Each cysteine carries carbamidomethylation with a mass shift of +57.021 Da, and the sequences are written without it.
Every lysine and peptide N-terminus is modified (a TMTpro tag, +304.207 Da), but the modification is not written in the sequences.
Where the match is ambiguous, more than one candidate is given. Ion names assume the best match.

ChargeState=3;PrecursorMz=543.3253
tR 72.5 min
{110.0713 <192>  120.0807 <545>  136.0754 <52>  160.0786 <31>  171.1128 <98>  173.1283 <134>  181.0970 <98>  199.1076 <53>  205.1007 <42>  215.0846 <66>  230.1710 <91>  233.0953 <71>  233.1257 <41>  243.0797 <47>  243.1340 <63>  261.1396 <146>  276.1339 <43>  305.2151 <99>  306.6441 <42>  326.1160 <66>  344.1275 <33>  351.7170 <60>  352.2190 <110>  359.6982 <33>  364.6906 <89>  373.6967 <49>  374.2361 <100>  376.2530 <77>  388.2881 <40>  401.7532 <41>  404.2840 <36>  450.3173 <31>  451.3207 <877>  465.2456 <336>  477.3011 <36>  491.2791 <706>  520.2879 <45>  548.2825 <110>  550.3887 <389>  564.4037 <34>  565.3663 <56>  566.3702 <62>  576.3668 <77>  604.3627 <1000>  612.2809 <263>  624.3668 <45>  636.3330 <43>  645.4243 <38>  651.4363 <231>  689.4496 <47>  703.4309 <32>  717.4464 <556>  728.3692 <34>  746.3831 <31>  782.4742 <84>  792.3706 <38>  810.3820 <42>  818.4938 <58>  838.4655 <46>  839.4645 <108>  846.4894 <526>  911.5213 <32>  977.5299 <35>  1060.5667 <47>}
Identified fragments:
y1 +K	451.32
y2 +V	550.39
y3 +T	651.44
y4 +M	782.47
y5 +E	911.52
b1 +A	376.25
b2 +D	491.28
b3 +I	604.36
b4 +L	717.45
b5 +E	846.49
b6 +M	977.53
b7-H2O	1060.57
a3	576.37
a4	689.45
a5	818.49
internal MT-CO	205.10
internal MT-H2O	215.08
internal MT	233.10
internal LE	243.13
tag ion	305.22
Best candidate: ADILEMTVK
Certainty: firm, 99%
Not ruled out: nothing close
Modified residues: only the fixed ones; Elemental formula: C60[13C]14H128N12[15N]4O21S; Calculated mass: 1626.9512 Da; Mass error: +1.8 ppm; Share of listed intensity explained: 58%; Cleavages seen: 8 of 8; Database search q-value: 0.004; Taxon: Homo sapiens; Neutral mass: 1626.954 Da; Order taken from the database: none

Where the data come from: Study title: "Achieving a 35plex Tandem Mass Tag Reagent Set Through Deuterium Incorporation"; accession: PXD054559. Derived from Homo sapiens. The sample: material: cells. Digestion protease: trypsin. Fragmented by HCD.